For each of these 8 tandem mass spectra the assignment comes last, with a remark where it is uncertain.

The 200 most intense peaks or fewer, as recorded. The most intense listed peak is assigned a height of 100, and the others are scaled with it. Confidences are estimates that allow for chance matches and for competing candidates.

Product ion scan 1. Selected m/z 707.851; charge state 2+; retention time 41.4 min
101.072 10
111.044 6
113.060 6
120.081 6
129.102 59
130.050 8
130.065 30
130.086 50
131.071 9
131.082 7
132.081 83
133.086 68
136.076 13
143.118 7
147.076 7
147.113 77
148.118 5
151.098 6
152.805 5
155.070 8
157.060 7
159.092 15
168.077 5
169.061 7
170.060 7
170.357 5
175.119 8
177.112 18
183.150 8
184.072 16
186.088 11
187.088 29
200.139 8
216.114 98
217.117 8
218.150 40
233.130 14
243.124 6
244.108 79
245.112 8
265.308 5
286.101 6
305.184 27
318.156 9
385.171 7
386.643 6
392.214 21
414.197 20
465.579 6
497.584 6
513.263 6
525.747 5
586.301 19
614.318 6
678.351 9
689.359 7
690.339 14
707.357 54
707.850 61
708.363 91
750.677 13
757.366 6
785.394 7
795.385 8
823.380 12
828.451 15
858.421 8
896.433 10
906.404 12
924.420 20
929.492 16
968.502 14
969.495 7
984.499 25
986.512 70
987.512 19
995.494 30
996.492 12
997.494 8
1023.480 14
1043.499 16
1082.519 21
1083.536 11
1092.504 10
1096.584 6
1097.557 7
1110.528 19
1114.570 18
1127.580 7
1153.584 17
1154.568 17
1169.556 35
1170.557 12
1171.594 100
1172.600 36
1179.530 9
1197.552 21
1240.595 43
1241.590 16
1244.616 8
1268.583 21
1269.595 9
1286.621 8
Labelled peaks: no ion series assigned
Top candidate: none found

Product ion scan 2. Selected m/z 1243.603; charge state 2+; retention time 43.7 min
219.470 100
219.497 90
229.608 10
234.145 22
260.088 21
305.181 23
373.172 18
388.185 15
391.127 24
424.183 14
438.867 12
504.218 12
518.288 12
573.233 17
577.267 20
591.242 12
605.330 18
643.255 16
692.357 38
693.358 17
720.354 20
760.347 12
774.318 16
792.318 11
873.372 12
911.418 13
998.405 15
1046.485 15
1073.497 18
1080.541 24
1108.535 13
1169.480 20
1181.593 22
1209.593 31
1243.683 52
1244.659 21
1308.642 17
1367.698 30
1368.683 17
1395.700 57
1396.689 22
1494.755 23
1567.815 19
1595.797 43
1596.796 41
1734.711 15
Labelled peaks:
ion	m/z
y2	234.15
y3	305.18
y5	518.29
y6	605.33
y7	692.36
y11	1080.54
y12	1209.59
y13	1308.64
y14	1395.70
y15	1494.76
y16	1595.80
b4	391.13
b5	504.22
b6	591.24
b8	792.32
b6-H2O	573.23
b8-H2O	774.32
b9-H2O	873.37
b11-H2O	1073.50
SGD internal	260.09
SGDL internal	373.17
y7 isotope	693.36
y16 isotope	1596.80
Top candidate: MSGDLSSNVTVSVT[Formyl]SSTISSNVASK
Reliability: outside chance
Runners-up: MSGDLSSNVTVSVTSST[Formyl]ISSNVASK (outside chance); MSGDLSSNVTVSVTS[Formyl]STISSNVASK (outside chance); MSGDLSSNVTVSVTSS[Formyl]TISSNVASK (outside chance)
Same sequence; the site is what is uncertain.

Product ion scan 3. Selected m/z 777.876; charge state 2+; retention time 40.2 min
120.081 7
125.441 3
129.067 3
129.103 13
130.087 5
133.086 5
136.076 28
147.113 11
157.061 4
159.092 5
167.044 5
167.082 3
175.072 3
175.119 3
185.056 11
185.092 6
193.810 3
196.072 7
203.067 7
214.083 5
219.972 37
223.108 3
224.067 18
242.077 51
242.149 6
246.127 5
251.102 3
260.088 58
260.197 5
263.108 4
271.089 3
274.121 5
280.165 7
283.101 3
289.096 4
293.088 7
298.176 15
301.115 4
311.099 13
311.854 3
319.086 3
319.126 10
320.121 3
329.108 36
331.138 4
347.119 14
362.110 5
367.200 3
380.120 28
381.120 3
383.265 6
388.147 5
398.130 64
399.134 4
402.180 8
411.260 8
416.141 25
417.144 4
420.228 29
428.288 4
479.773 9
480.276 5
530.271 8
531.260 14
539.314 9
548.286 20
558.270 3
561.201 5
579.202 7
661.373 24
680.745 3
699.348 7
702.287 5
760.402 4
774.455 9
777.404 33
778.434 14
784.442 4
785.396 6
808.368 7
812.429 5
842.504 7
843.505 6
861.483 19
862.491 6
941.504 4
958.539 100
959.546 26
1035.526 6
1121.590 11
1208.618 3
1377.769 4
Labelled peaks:
ion	m/z
y1	147.11
y2	260.20
y3	420.23
y4	548.29
y5	661.37
y6	774.46
y7	861.48
y8	958.54
y8++	479.77
b2	203.07
b3	260.09
b4	347.12
y1-H2O	129.10
y1-NH3	130.09
y4-NH3	531.26
y8-NH3	941.50
b2-H2O	185.06
b3-H2O	242.08
b4-H2O	329.11
b5-H2O	416.14
b6-H2O	579.20
a2	175.07
a4	319.13
PS-H2O internal	167.08
PS internal	185.09
SY-CO internal	223.11
LQ internal	242.15
C[Carbamidomethyl]L-CO internal	246.13
SY internal	251.10
C[Carbamidomethyl]L internal	274.12
PSL-H2O internal	280.17
QC[Carbamidomethyl] internal	289.10
PSL internal	298.18
LQC[Carbamidomethyl] internal	402.18
PSLL internal	411.26
PSLLQC[Carbamidomethyl] internal	699.35
Y immonium	136.08
b5-H2O isotope	417.14
y8++ isotope	480.28
y7 isotope	862.49
y8 isotope	959.55
Top candidate: [Formyl]-SSGSSYPSLLQC[Carbamidomethyl]LK
Reliability: probable
Runners-up: none in contention
Chemical formula: C66H107N17O24S
Residues the ladder does not order: S1-S2, S5-Y6

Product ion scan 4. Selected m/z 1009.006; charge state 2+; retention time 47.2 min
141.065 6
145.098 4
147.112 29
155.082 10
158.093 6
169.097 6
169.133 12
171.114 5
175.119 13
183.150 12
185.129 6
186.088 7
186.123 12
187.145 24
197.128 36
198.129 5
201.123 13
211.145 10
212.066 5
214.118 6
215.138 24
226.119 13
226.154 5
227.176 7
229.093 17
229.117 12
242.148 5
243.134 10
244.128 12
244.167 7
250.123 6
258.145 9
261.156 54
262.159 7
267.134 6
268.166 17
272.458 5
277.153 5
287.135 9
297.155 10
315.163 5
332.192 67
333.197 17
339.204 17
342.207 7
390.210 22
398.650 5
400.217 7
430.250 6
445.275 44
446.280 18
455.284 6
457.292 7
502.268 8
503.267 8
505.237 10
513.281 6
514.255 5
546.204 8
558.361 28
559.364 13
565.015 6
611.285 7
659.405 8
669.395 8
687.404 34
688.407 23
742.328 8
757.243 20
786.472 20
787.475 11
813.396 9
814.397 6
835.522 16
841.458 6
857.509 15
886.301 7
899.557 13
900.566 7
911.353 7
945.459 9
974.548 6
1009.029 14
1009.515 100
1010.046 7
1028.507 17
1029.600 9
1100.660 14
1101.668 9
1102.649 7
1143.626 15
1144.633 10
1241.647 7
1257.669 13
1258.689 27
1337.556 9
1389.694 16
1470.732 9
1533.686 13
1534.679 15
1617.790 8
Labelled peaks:
ion	m/z
y1	147.11
y2	261.16
y3	332.19
y4	445.28
y5	558.36
y6	687.40
y7	786.47
y8	899.56
y10	1143.63
y11	1257.67
b2	215.14
b4	400.22
b5	514.26
y2-NH3	244.13
y3-NH3	315.16
y6-H2O	669.40
b2-H2O	197.13
b3-H2O	268.17
b6-NH3	611.29
b7-NH3	742.33
a2	187.15
AN-CO internal	158.09
LA internal	185.13
AN internal	186.09
VE-CO internal	201.12
LL internal	227.18
NN internal	229.09
VE internal	229.12
EL internal	243.13
TAN internal	287.14
LVEL internal	455.28
b2-H2O isotope	198.13
y2 isotope	262.16
y3 isotope	333.20
y4 isotope	446.28
y5 isotope	559.36
y6 isotope	688.41
y7 isotope	787.48
y8 isotope	900.57
y10 isotope	1144.63
Top candidate: ITANNNMNDELVELLANK picked at isotope +1
Reliability: favoured
Runners-up: ITANNNMN[Deamidated]DELVELLANK (outside chance); ITANNN[Deamidated]MNDELVELLANK (outside chance)
Deamidation and a 13C precursor both add about 1 Da.

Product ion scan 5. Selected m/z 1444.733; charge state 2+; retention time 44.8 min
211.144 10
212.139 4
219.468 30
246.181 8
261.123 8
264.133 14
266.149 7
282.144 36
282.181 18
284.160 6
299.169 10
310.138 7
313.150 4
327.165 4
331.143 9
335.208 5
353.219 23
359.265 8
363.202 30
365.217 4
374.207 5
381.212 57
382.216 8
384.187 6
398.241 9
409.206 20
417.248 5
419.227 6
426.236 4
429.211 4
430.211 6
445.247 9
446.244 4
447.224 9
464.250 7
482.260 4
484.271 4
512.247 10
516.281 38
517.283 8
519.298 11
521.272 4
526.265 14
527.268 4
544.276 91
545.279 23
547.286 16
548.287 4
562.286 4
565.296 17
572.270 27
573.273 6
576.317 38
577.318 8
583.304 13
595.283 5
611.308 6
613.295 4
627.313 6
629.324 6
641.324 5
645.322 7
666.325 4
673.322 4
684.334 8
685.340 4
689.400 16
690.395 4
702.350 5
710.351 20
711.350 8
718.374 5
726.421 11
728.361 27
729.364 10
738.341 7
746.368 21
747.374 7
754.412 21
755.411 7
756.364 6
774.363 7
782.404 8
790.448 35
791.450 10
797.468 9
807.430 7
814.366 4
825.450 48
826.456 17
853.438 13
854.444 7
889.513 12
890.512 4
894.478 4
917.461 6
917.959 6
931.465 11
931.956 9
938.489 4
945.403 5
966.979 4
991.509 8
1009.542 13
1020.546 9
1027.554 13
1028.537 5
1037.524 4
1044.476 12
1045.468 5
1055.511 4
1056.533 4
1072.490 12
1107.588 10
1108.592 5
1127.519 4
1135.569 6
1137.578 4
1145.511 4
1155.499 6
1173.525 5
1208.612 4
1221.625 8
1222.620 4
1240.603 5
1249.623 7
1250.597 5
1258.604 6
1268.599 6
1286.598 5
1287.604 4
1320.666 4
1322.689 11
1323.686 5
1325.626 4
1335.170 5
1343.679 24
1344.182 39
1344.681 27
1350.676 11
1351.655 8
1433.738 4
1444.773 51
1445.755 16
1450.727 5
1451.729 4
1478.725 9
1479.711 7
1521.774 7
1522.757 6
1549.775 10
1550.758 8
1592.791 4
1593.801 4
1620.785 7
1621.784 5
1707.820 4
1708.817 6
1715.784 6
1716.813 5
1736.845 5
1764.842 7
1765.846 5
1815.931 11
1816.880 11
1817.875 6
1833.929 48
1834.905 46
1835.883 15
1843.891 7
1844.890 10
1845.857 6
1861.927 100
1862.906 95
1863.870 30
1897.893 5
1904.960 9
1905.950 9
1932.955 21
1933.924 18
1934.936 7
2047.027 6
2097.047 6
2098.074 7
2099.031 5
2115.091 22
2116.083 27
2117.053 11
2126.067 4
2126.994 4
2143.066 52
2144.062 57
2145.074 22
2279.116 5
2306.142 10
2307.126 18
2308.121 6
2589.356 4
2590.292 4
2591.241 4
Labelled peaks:
ion	m/z
y2	246.18
y3	359.27
y4	519.30
y5	576.32
y6	689.40
y7	790.45
y8	889.51
y9	1020.55
y10	1107.59
y11	1221.63
y12	1350.68
y13	1478.73
y14	1549.78
y15	1620.79
y16	1707.82
y17	1764.84
y18	1861.93
y18++	931.47
y19	1932.96
y19++	966.98
y21	2143.07
y22	2306.14
y26++	1343.68
b6	583.30
b7	746.37
b10	1027.55
b21	2099.03
y18-H2O	1843.89
y18-NH3	1844.89
y21-NH3	2126.07
y26-NH3++	1335.17
b3-H2O	282.14
b6-H2O	565.30
b7-H2O	728.36
b9-H2O	938.49
b10-H2O	1009.54
b16-NH3	1521.77
a7	718.37
PSV-H2O internal	266.15
PLA internal	282.18
PSV internal	284.16
APGS internal	313.15
LGC[Carbamidomethyl] internal	331.14
YPL internal	374.21
PPSV internal	381.21
PGSAA internal	384.19
GC[Carbamidomethyl]LV internal	430.21
YPLA internal	445.25
PSVY internal	447.22
PGSAAQ internal	512.25
PPSVY internal	544.28
PPSVYP internal	641.32
PPSV internal isotope	382.22
PPSVY internal isotope	545.28
y5 isotope	577.32
b7-H2O isotope	729.36
b7 isotope	747.37
y7 isotope	791.45
y8 isotope	890.51
y10 isotope	1108.59
y11 isotope	1222.62
y26++ isotope	1344.18
y26++ 2nd isotope	1344.68
y15 isotope	1621.78
y16 isotope	1708.82
y17 isotope	1765.85
y21 isotope	2144.06
y21 2nd isotope	2145.07
y22 isotope	2307.13
y22 2nd isotope	2308.12
Top candidate: TTPPSVYPLAPGSAAQT[Formyl]NSMVTLGC[Carbamidomethyl]LVK
Reliability: uncertain
Runners-up: TTPPSVYPLAPGSAAQTNS[Formyl]MVTLGC[Carbamidomethyl]LVK (outside chance)
Same sequence; the site is what is uncertain.

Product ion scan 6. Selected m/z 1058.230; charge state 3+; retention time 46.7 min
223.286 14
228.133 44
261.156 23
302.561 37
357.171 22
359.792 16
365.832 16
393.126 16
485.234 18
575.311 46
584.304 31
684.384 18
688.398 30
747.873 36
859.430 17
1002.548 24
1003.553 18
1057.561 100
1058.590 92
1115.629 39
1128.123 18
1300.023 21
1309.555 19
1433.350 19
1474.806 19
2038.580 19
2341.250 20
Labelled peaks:
ion	m/z
y2	261.16
y5	575.31
y6	688.40
y9	1002.55
y10	1115.63
b2	228.13
b3	357.17
b4	485.23
b5	584.30
y13-H2O++	684.38
y9 isotope	1003.55
Top candidate: NIEQVVLTNIGNVNDYGNVINTVISNINK picked at isotope +1
Reliability: probable
Runners-up: none in contention
Chemical formula: C137H227N39O47
Residues the ladder does not order: N1-I2, V6-V19, N21-V23, S25-I27, N28-K29

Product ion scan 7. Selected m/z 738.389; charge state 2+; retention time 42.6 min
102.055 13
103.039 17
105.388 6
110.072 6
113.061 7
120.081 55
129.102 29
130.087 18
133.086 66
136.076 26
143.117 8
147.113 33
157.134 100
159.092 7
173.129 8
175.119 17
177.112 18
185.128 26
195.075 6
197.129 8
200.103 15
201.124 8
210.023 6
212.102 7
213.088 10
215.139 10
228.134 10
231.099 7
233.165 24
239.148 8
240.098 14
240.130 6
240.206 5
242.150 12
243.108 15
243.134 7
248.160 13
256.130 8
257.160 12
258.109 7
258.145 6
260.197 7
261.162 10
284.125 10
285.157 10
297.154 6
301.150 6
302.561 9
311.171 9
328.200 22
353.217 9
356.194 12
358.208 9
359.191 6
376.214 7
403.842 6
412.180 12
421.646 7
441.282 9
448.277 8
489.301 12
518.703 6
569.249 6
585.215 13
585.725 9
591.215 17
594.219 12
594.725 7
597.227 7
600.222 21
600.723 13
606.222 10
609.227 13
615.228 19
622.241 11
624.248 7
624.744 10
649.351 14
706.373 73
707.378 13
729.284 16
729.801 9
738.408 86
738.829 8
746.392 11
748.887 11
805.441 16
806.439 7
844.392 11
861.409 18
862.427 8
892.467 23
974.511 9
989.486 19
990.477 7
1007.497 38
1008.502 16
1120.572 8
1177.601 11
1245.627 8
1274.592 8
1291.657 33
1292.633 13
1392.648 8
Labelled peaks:
ion	m/z
y1	147.11
y2	260.20
y4	448.28
y7	649.35
y8	706.37
y9	805.44
y10	892.47
y11	1007.50
y12	1120.57
y13	1177.60
y15	1291.66
b2	185.13
b3	242.15
b5	356.19
y1-H2O	129.10
y1-NH3	130.09
y11-H2O	989.49
y11-NH3	990.48
a2	157.13
a5	328.20
IGG internal	228.13
IGGG internal	285.16
SVGG internal	301.15
y8 isotope	707.38
y9 isotope	806.44
y11 isotope	1008.50
Top candidate: AIGGGLS[Formyl]SVGGGSSTIK
Reliability: probable
Runners-up: none in contention
Chemical formula: C61H106N18O24
Residues the ladder does not order: A1-I2, G11-S13, S14-T15

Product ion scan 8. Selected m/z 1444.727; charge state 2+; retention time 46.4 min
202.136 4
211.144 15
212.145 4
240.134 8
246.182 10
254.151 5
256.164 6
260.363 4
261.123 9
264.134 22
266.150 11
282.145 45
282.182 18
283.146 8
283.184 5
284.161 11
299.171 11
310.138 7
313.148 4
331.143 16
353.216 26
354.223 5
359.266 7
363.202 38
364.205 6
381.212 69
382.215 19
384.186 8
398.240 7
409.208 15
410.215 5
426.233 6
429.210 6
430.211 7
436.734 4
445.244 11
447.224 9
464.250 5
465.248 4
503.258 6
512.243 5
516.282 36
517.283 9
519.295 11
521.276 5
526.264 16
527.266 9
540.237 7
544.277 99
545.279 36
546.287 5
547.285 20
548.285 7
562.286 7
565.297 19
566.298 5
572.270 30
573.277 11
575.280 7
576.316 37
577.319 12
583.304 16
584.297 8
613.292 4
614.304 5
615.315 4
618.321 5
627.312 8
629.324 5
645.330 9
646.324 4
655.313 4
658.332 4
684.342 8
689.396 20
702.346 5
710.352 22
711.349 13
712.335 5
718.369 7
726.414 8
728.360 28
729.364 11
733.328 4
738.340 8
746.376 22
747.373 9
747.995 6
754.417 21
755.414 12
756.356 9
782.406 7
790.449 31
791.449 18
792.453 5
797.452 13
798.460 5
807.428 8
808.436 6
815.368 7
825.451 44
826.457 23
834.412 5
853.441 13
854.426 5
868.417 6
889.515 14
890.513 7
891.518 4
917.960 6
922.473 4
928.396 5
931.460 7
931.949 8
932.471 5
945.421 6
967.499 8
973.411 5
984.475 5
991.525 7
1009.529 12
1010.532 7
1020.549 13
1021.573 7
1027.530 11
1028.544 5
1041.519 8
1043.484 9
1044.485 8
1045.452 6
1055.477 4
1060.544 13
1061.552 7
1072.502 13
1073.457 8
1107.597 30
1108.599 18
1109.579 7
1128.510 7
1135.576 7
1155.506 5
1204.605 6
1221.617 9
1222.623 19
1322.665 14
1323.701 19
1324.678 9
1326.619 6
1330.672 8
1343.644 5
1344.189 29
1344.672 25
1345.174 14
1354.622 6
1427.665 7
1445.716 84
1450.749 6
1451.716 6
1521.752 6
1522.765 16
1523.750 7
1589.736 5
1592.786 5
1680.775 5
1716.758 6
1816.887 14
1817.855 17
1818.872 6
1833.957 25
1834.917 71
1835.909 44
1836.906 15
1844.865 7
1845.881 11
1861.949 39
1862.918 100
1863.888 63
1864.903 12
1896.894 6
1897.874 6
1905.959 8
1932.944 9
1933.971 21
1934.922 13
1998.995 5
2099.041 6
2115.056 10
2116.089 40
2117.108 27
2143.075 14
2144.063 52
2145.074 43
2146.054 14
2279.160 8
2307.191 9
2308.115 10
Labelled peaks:
ion	m/z
y2	246.18
y3	359.27
y4	519.30
y5	576.32
y6	689.40
y7	790.45
y8	889.52
y9	1020.55
y10	1107.60
y11	1221.62
y12	1322.67
y13	1450.75
y14	1521.75
y15	1592.79
y16++	854.43
y18	1861.95
y18++	931.46
y19	1932.94
y21	2143.08
b6	583.30
b7	746.38
b10	1027.53
b21	2099.04
y11-NH3	1204.61
y18-NH3	1844.87
b3-H2O	282.15
b6-H2O	565.30
b7-H2O	728.36
b10-H2O	1009.53
PSV-H2O internal	266.15
PLA internal	282.18
PSV internal	284.16
LGC[Carbamidomethyl] internal	331.14
PPSV internal	381.21
GC[Carbamidomethyl]LV internal	430.21
YPLA internal	445.24
PSVY internal	447.22
PGS[Formyl]AAQ internal	540.24
PPSVY internal	544.28
b3-H2O isotope	283.15
PLA internal isotope	283.18
PPSV internal isotope	382.22
PPSVY internal isotope	545.28
PPSVY internal 2nd isotope	546.29
b6-H2O isotope	566.30
y5 isotope	577.32
b7-H2O isotope	729.36
b7 isotope	747.37
y7 isotope	791.45
y7 2nd isotope	792.45
y8 isotope	890.51
y8 2nd isotope	891.52
b10-H2O isotope	1010.53
y10 isotope	1108.60
y18-NH3 isotope	1845.88
Top candidate: TTPPSVYPLAPGS[Formyl]AAQTNSMVTLGC[Carbamidomethyl]LVK
Reliability: favoured
Runners-up: none in contention

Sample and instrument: Sampled organism(s): Saccharomyces cerevisiae. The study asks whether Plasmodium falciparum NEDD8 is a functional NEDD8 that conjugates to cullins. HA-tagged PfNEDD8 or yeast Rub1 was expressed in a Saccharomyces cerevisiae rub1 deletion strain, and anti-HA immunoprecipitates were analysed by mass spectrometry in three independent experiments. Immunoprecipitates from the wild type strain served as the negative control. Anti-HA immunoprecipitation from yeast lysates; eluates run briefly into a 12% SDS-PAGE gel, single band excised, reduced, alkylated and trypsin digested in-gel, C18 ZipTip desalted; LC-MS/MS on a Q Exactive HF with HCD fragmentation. Conditions of this sample: strain: BY4741; material: anti-HA immunoprecipitate of cell lysate; genotype: rub1 deletion expressing HA-tagged yeast Rub1; treatment: anti-HA immunoprecipitation; medium: YPD; extract: in-gel tryptic digest. Protease: trypsin. MS/MS on Q Exactive HF, fragmentation by HCD.